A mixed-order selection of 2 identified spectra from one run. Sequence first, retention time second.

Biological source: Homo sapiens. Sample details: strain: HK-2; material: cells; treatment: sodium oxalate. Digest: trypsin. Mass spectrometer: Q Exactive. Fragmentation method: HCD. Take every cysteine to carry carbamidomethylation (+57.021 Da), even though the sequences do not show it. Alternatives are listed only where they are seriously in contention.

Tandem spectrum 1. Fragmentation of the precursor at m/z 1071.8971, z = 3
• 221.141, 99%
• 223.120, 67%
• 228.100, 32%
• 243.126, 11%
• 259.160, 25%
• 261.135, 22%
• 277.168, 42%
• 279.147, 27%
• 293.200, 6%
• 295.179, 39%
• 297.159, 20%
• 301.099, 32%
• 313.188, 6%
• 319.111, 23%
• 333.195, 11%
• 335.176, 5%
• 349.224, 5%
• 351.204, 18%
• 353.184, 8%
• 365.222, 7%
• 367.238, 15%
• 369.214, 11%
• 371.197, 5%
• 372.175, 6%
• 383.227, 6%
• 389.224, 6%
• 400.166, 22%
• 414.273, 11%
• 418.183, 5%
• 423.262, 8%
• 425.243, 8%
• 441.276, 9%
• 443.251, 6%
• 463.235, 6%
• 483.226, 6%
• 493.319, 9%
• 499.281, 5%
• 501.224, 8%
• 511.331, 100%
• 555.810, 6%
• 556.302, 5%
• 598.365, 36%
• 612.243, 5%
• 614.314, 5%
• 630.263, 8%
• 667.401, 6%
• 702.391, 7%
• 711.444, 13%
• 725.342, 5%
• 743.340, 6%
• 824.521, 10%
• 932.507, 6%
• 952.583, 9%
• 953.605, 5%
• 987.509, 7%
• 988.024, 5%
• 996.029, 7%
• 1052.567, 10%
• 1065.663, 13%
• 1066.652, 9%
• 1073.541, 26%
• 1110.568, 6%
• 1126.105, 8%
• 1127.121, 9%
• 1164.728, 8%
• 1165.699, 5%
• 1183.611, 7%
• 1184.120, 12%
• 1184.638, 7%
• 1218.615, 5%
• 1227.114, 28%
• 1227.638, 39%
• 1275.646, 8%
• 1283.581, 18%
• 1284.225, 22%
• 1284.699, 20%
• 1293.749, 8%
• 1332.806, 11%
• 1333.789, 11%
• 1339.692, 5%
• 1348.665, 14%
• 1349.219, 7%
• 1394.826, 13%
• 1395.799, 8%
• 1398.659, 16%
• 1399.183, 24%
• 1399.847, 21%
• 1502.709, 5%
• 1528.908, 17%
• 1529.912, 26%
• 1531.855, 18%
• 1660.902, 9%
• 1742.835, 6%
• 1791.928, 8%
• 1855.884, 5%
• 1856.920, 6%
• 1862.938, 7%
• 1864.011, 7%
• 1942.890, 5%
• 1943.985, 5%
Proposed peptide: GCTVTELSDFLQAMEHTEVLQLLSPPGIK
Confidence: high
Other contenders: none in contention
Annotation:
ion	m/z
y4	414.273
y5	511.331
y6	598.365
y7	711.444
y8	824.521
y9	952.583
y10	1065.663
y11	1164.728
y13	1394.826
y14	1531.855
y15	1660.902
y18 2+	996.029
y19 2+	1052.567
y20 2+	1126.105
y21 2+	1183.611
b3	319.111
b4	418.183
y18-NH3 2+	987.509
y22-NH3 2+	1218.615
y24-NH3 2+	1339.692
b3-H2O	301.099
b4-H2O	400.166
b6-H2O	630.263
b7-H2O	743.340
internal LQA	313.188
internal VTEL	443.251
y21 2+ iso1	1184.120
RT (min): 145.3

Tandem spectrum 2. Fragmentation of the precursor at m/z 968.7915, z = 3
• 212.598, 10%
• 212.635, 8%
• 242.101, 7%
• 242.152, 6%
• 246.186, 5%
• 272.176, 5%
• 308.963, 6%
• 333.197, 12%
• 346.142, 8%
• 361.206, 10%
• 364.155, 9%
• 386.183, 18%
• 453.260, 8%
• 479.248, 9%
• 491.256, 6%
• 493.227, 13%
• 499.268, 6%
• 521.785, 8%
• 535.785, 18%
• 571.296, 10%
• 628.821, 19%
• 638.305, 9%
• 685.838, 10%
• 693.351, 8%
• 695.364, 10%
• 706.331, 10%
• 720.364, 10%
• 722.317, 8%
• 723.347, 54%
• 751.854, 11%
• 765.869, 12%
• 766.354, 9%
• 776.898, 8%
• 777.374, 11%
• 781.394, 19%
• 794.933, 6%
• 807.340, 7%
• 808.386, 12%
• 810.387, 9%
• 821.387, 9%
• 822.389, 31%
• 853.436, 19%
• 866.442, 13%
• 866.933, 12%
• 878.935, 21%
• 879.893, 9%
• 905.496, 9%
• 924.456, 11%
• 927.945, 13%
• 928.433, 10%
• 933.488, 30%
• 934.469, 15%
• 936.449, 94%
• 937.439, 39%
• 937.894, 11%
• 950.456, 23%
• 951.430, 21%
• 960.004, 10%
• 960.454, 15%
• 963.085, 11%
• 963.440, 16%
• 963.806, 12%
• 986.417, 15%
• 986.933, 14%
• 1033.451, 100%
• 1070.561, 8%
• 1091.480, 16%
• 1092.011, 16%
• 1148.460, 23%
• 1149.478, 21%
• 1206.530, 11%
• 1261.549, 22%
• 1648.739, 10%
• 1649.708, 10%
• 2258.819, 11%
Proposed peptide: RNDLSHPIHADNCLLDPEANECWK
Confidence: high
Other contenders: none in contention
Annotation:
ion	m/z
y2	333.197
y3	493.227
y6	807.340
y8	1033.451
y9	1148.460
y10	1261.549
y13	1648.739
y16 2+	986.417
y18 2+	1091.480
b3	386.183
b4	499.268
b6	723.347
b8	933.488
b9	1070.561
b9 2+	535.785
b10 2+	571.296
b11 2+	628.821
b12 2+	685.838
b14 2+	822.389
b15 2+	878.935
b16 2+	936.449
b21 2+	1206.530
b6-NH3	706.331
b16-NH3 2+	927.945
a6	695.364
a8	905.496
p-NH3 3+	963.085
RT (min): 37.4